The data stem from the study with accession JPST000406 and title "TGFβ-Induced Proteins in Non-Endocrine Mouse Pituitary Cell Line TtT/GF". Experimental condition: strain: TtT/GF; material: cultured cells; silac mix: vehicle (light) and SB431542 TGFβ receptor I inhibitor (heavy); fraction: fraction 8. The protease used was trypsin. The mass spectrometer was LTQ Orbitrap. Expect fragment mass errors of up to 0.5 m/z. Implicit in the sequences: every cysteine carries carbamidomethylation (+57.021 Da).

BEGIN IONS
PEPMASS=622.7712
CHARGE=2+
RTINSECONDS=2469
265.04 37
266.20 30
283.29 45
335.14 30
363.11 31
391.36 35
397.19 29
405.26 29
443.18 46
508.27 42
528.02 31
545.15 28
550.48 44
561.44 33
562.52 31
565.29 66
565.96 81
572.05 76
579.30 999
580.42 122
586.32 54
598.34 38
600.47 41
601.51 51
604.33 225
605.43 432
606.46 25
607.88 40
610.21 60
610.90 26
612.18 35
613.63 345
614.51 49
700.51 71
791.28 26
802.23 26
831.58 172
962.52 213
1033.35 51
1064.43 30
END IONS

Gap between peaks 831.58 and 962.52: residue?
The gap comes to 130.94. The residue that fits is methionine (M), residue mass 131.04.

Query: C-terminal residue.
R = arginine.

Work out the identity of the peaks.
613.63  precursor-H2O(2+)
962.52  y7
831.58  y6
565.96  y9(2+)
700.51  y5
443.18  y3
283.29  b3
1064.43  b9
397.19  b4-NH3
545.15  b5
802.23  b7

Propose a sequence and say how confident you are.
NPAMMQEMMR[+6.0201] (very high, 99%)

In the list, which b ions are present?
b3, b5, b7 and b9.